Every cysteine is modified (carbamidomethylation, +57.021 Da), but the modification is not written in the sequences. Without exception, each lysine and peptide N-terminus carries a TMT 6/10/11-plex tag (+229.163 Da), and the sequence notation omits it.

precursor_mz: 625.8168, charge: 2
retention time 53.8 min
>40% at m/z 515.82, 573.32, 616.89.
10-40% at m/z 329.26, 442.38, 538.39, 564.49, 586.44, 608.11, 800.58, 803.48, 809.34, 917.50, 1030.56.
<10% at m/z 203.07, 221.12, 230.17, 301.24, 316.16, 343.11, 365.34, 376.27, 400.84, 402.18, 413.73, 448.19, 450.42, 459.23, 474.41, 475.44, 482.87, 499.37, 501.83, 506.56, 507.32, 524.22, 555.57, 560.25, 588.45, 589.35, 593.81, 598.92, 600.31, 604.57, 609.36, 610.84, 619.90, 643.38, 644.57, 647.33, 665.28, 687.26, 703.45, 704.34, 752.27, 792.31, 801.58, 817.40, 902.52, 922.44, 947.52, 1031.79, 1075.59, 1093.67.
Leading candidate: VIGSGCNLDS (prob. 0.99)
Modified residues: only the fixed ones | Formula: C48[13C]4H88N13[15N]O19S | Monoisotopic mass: 1249.6175 Da | Precursor mass error: +1.2 ppm | Bond coverage: 8 of 9 | Order not fixed by the main ion series: D9-S10
Marked peaks: 203.07: y2-H2O+ | 221.12: y2+ | 301.24: a1+ | 316.16: y3-H2O+ | 329.26: b1+ | 442.38: b2+ | 448.19: y4+ | 499.37: b3+ | 586.44: b4+ | 608.11: y5+ | 616.89: prec-H2O++ | 643.38: b5+ | 647.33: y6-H2O+ | 665.28: y6+ | 752.27: y7+ | 792.31: y8-NH3+ | 803.48: b6+ | 809.34: y8+ | 917.50: b7+ | 922.44: y9+ | 1030.56: b8+

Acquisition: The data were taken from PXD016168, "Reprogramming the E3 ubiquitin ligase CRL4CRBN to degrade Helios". Derived from Homo sapiens. Sample conditions: run type: fraction series; strain: Jurkat; material: cells; health: T-cell acute lymphoblastic leukemia cell line; time: 4 hours; tmt channels: vehicle (DMSO) x3, ALV1 1 µM, ALV2 1 µM; fraction: 9. The digest was prepared with trypsin. Instrument = Orbitrap Fusion Lumos; fragmentation = CID. Fragment tolerance: 0.5 m/z.